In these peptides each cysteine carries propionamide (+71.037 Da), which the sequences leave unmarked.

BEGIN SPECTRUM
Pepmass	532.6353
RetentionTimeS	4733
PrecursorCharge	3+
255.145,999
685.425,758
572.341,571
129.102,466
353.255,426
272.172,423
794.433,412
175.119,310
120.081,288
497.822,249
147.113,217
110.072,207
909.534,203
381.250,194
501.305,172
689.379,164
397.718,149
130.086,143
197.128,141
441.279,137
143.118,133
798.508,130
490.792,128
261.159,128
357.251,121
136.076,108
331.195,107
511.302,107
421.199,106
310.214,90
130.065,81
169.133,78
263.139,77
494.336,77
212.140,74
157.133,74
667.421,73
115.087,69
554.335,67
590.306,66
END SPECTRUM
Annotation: y1 = 147.113, y2 = 261.159, y4 = 511.302, y6 = 794.433, y6++ = 397.718, b4 = 590.306, b5 = 689.379, y1-H2O = 129.102, y1-NH3 = 130.086, int. VIP = 310.214, int. PWH = 421.199, immonium H = 110.072, immonium F = 120.081
Potential peptides:
1. FKQWVIPWHLNK [0.99]
Mods: none; Monoisotopic mass: 1594.8773 Da; Precursor mass error: +4.3 ppm; Bonds covered: 6 of 11; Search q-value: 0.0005; From protein: Large ribosomal subunit protein uL29m (MRPL47, Q9HD33); Location: 181-192; Protein's organism: Homo sapiens; Residues the ladder does not order: F1-W4, P7-W8, H9-L10

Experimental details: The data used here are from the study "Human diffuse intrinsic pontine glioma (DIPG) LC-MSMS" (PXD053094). Species: Homo sapiens. Sample conditions: material: anti-Flag immunoprecipitate from whole-cell lysate; extract: Flag affinity pull-down, SDS-PAGE gel bands. The digesting enzyme was trypsin. Spectra were recorded on Q Exactive HF using HCD fragmentation.